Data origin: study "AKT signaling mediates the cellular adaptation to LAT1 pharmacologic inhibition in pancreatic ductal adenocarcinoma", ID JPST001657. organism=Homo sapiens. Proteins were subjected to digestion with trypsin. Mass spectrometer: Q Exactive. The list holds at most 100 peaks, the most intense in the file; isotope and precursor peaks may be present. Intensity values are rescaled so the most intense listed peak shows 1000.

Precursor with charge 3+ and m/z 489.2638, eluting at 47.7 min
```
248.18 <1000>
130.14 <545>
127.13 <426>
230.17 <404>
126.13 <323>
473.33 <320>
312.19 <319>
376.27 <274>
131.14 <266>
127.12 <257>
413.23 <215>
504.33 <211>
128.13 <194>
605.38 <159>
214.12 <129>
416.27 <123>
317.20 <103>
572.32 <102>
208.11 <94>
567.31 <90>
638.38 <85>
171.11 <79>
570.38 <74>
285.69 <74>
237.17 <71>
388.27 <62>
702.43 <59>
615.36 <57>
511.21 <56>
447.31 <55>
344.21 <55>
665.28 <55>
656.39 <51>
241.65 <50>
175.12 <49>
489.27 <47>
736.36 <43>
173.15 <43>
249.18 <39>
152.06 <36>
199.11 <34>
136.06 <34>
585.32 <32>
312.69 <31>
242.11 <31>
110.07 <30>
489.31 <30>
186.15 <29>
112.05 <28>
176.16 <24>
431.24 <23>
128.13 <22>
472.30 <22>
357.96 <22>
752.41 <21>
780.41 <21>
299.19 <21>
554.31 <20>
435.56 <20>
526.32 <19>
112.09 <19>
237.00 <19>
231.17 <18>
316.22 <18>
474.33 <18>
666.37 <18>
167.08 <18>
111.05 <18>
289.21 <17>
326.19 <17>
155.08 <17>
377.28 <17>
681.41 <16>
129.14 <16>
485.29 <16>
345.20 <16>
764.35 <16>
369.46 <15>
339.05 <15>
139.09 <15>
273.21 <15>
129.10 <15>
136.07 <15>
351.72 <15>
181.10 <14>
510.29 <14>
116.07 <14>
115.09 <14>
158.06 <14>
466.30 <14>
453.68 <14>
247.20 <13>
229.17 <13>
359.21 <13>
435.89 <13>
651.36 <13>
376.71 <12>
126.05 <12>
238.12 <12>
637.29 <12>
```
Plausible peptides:
- [TMT6plex]-NS[Phospho]PGVPTGAK[TMT6plex] (very strong)
Formula: C55[13C]8H107N14[15N]2O21P; Calculated monoisotopic mass: 1464.7743 Da; Intensity explained: 49%; Bonds covered: 8 of 9; Organism: Homo sapiens
Assigned peaks: 130.14 is tag reporter, 127.13 is tag reporter, 230.17 is cleaved tag, 126.13 is tag reporter, 376.27 is y_1, 131.14 is tag reporter, 127.12 is tag reporter, 413.23 is b_2-98, 504.33 is y_3, 128.13 is tag reporter, 605.38 is y_4, 567.31 is b_4-98, 702.43 is y_5, 511.21 is b_2, 447.31 is y_2, 344.21 is b_1, 665.28 is b_4, 736.36 is a_5, 128.13 is tag reporter, 231.17 is cleaved tag iso1, 316.22 is a_1, 666.37 is b_5-98, 377.28 is y_1 iso1, 129.14 is tag reporter, 764.35 is b_5, 351.72 is y_5(2+), 510.29 is b_3-98, 637.29 is a_4